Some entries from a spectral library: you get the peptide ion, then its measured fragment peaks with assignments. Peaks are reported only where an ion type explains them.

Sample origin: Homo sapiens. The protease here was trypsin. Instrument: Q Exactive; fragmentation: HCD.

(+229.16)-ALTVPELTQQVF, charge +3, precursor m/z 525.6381
120.081 | 46 [F immonium]
166.086 | 33 [y1]
197.129 | 2 [VP internal]
199.108 | 11 [PE-28 internal]
200.140 | 2 [QV-28 internal]
212.103 | 2 [TQ-18 internal]
215.139 | 4 [LT internal]
227.103 | 35 [PE internal]
228.135 | 1 [QV internal]
230.113 | 13 [TQ internal]
230.170 | 12 [cleaved tag]
257.124 | 5 [QQ internal]
265.155 | 5 [y2]
273.212 | 12 [a1]
301.208 | 33 [b1]
325.187 | 3 [LTQ-18 internal]
326.171 | 4 [VPE internal]
340.187 | 18 [PEL internal]
343.197 | 2 [LTQ internal]
358.173 | 7 [TQQ internal]
386.297 | 9 [a2]
414.292 | 40 [b2]
441.234 | 11 [PELT internal]
471.258 | 1 [LTQQ internal]
487.344 | 9 [a3]
497.329 | 50 [b3-18]
515.339 | 100 [b3]
569.293 | 8 [PELTQ internal]
586.412 | 12 [a4]
596.397 | 19 [b4-18]
614.408 | 63 [b4]
697.352 | 5 [PELTQQ internal]
812.508 | 4 [a6]
840.504 | 29 [b6]
953.590 | 4 [b7]
1054.641 | 2 [b8]
ID confidence: 99%

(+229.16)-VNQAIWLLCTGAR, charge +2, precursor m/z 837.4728
158.092 | 5 [y1-17]
159.092 | 17 [W immonium]
175.119 | 14 [y1]
229.129 | 2 [y2-17]
230.170 | 100 [cleaved tag]
243.109 | 6 [NQ internal]
286.151 | 2 [y3-17]
300.171 | 6 [IW internal]
301.244 | 20 [a1]
303.178 | 4 [y3]
314.146 | 5 [NQA internal]
329.239 | 24 [b1]
404.226 | 5 [y4]
415.287 | 4 [a2]
427.230 | 2 [NQAI internal]
443.282 | 8 [b2]
507.234 | 5 [y5]
543.345 | 7 [a3]
571.339 | 15 [b3]
614.381 | 3 [a4]
620.319 | 4 [y6]
642.378 | 26 [b4]
727.467 | 5 [a5]
733.405 | 9 [y7]
755.463 | 29 [b5]
828.957 | 4 [precursor-17(2+)]
919.479 | 10 [y8]
941.538 | 11 [b6]
1032.563 | 6 [y9]
1054.622 | 9 [b7]
1103.603 | 9 [y10]
1231.658 | 5 [y11]
1345.702 | 19 [y12]
ID confidence: 99%

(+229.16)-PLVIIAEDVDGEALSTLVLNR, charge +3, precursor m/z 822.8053
157.134 | 4 [IA-28 internal]
158.093 | 3 [y1-17]
173.056 | 5 [DG internal]
173.092 | 3 [AE-28 internal]
175.119 | 18 [y1]
185.128 | 7 [IA internal]
187.071 | 8 [GE internal]
187.108 | 9 [DV-28 internal]
201.087 | 15 [AE internal]
213.160 | 4 [LV internal]
215.103 | 7 [DV internal]
215.139 | 3 [TL internal]
227.066 | 4 [ED-18 internal]
230.170 | 9 [cleaved tag]
245.077 | 6 [ED internal]
258.108 | 5 [GEA internal]
272.135 | 11 [y2-17]
284.088 | 2 [DGE-18 internal]
284.160 | 7 [LST-18 internal]
289.162 | 10 [y2]
298.104 | 3 [AED-18 internal]
302.098 | 8 [DGE internal]
302.171 | 5 [LST internal]
314.171 | 3 [IAE internal]
316.114 | 20 [AED internal]
330.130 | 3 [DVD internal]
373.136 | 4 [DGEA internal]
385.220 | 6 [y3-17]
401.239 | 3 [STLV internal]
402.246 | 19 [y3]
412.312 | 6 [a2]
429.198 | 7 [IAED internal]
440.307 | 23 [b2]
484.287 | 3 [y4-17]
501.314 | 17 [y4]
511.381 | 8 [a3]
539.376 | 65 [b3]
614.398 | 11 [y5]
624.465 | 4 [a4]
652.460 | 100 [b4]
715.446 | 15 [y6]
737.549 | 3 [a5]
765.544 | 61 [b5]
802.479 | 43 [y7]
836.581 | 28 [b6]
915.562 | 23 [y8]
965.624 | 14 [b7]
986.600 | 21 [y9]
1080.650 | 41 [b8]
1115.642 | 4 [y10]
1172.663 | 15 [y11]
1179.719 | 6 [b9]
1287.690 | 14 [y12]
1294.743 | 4 [b10]
ID confidence: 99%

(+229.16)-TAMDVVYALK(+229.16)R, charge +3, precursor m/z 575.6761
136.076 | 30 [Y immonium]
158.092 | 9 [y1-17]
175.119 | 35 [y1]
230.170 | 91 [cleaved tag]
303.223 | 6 [a1]
318.112 | 6 [AMD internal]
331.218 | 14 [b1]
402.255 | 14 [b2]
440.285 | 7 [y5(2+)]
533.296 | 10 [b3]
539.353 | 33 [y7(2+)]
542.386 | 7 [ALK(+229.16) internal]
628.435 | 12 [y3-17]
645.461 | 5 [y3]
648.323 | 100 [b4]
697.907 | 12 [y10(2+)]
699.472 | 14 [y4-17]
705.451 | 5 [YALK(+229.16) internal]
716.499 | 8 [y4]
747.391 | 48 [b5]
846.461 | 26 [b6]
862.536 | 15 [y5-17]
879.561 | 14 [y5]
961.601 | 5 [y6-17]
978.630 | 10 [y6]
1009.525 | 7 [b7]
1080.556 | 5 [b8]
1192.727 | 8 [y8]
ID confidence: 99%

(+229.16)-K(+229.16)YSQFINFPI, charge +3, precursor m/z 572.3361
120.081 | 47 [F immonium]
136.076 | 7 [Y immonium]
229.155 | 78 [y2]
230.170 | 20 [cleaved tag]
294.218 | 3 [b1(2+)]
375.750 | 4 [b2(2+)]
376.224 | 2 [y3]
410.259 | 3 [b3-18(2+)]
419.266 | 18 [b3(2+)]
474.290 | 7 [b4-18(2+)]
483.295 | 97 [b4(2+)]
556.830 | 100 [b5(2+)]
587.428 | 6 [b1]
613.372 | 24 [b6(2+)]
670.393 | 41 [b7(2+)]
750.493 | 2 [b2]
837.526 | 4 [b3]
937.587 | 3 [a4]
965.584 | 10 [b4]
1084.652 | 4 [a5]
1112.649 | 7 [b5]
1339.782 | 3 [b7]
ID confidence: 99%

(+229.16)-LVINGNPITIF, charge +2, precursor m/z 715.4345
120.081 | 8 [F immonium]
166.086 | 1 [y1]
172.072 | 2 [NG internal]
183.149 | 23 [PI-28 internal]
187.144 | 21 [IT-28 internal]
197.129 | 2 [IT-18 internal]
211.144 | 6 [PI internal]
215.139 | 12 [IT internal]
230.170 | 19 [cleaved tag]
279.171 | 2 [y2]
286.114 | 1 [NGN internal]
294.181 | 43 [PIT-18 internal]
312.192 | 12 [PIT internal]
315.260 | 6 [a1]
343.254 | 20 [b1]
414.327 | 2 [a2]
442.323 | 50 [b2]
527.414 | 1 [a3]
555.408 | 27 [b3]
669.450 | 21 [b4]
726.472 | 26 [b5]
812.519 | 26 [a6]
823.485 | 10 [b6-17]
840.514 | 100 [b6]
937.567 | 3 [b7]
1133.688 | 8 [b9-18]
ID confidence: 99%